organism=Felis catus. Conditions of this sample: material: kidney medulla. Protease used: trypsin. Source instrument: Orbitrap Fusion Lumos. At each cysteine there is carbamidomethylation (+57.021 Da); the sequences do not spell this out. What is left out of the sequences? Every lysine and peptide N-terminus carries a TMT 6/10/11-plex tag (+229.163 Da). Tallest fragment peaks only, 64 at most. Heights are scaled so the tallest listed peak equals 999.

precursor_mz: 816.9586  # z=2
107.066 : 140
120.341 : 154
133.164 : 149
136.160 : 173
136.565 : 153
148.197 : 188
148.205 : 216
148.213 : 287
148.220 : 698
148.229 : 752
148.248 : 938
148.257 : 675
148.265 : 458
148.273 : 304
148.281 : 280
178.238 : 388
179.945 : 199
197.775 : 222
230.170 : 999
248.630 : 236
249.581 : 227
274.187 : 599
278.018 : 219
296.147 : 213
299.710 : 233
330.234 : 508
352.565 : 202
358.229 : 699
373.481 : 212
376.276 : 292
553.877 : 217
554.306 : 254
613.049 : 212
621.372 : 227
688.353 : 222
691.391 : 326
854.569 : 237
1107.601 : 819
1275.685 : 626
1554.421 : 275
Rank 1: QPAPATFGGSNK 0.90
Molecular formula: C67[13C]8H119N17[15N]2O21; Mass error: -0.6 ppm; Backbone bonds with an ion: 4 of 11; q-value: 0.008; Protein: Microtubule-associated protein (MAP4, A0ABI8AQJ9); Species: Felis catus
Ion assignments:
376.276,y1
691.391,y5
1107.601,y9
554.306,y9++
1275.685,y11
358.229,b1
330.234,a1
230.170,intact tag